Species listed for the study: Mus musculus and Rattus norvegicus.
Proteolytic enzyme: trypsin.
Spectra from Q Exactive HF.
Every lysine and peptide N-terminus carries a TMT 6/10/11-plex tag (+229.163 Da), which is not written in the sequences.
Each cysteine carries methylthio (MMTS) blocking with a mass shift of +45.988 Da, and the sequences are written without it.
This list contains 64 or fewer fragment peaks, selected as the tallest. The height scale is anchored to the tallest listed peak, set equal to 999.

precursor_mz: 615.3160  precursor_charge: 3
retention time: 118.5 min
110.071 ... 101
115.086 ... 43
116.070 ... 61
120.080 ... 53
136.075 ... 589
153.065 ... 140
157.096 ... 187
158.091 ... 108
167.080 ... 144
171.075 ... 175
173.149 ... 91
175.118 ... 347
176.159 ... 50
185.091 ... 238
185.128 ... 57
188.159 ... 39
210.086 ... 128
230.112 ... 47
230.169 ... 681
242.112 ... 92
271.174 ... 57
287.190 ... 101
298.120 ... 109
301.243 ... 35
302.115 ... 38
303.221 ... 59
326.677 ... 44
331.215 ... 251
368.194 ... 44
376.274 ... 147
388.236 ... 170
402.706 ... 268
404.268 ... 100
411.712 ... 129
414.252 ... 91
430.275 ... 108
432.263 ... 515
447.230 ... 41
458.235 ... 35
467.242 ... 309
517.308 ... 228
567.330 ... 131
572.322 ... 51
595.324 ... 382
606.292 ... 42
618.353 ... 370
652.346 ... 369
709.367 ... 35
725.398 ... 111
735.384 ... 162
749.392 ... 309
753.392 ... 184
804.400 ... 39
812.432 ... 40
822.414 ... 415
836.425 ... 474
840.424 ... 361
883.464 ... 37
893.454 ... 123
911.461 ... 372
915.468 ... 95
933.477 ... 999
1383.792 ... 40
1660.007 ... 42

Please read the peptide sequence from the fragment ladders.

The precursor m/z of 615.3160 at charge 3+ translates to a neutral mass of 1842.926 Da.

In the y series, reading runs from the C-terminus and begins at water plus a proton (19.018):
y1 175.118: +156.100 = R
y ion 430.275: +255.157 = a gap that could be R + V
y ion 517.308: +87.033 = S
y ion 618.353: +101.045 = T
y ion 749.392: +131.039 = M
y ion 836.425: +87.033 = S
y ion 933.477: +97.052 = P
Step from the last y ion to MH+: 910.46 = a stretch that the mass alone does not identify

b ions in order from the N-terminus, measured from a proton (1.007):
b1 331.215: +330.208 = T with the terminal +229.16
b2 432.263: +101.048 = T
b3 595.324: +163.061 = Y
b4 652.346: +57.022 = G
b5 753.392: +101.046 = T
b6 840.424: +87.032 = S
b7 911.461: +71.037 = A

Partial sequence: TTYGTSAPSMTS[gap 255.157]R.

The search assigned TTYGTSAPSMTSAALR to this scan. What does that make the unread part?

- AAL: calculated 255.158, observed 255.157
Total: 1842.935 Da calculated, 1842.926 Da from the precursor.

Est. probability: 0.99
Interpreted peaks: 933.48 = y9; 230.17 = intact tag; 136.08 = immonium Y; 432.26 = b2; 836.43 = y8; 822.41 = b6-H2O; 595.32 = b3; 911.46 = b7; 618.35 = y6; 652.35 = b4; 840.42 = b6; 175.12 = y1; 467.24 = y9²⁺; 749.39 = y7; 331.22 = b1; 185.09 = int. PS; 517.31 = y5; 157.10 = int. PS-CO; 753.39 = b5; 735.38 = b5-H2O; 167.08 = int. PS-H2O; 567.33 = a3; 893.45 = b7-H2O; 725.40 = a5; 430.28 = y4; 158.09 = y1-NH3; 404.27 = a2; 915.47 = y9-H2O; 414.25 = b2-H2O; 303.22 = a1; 185.13 = int. AL; 271.17 = y2-NH3; 230.11 = int. SAA; 812.43 = a6; 883.46 = a7; 458.24 = y9-H2O²⁺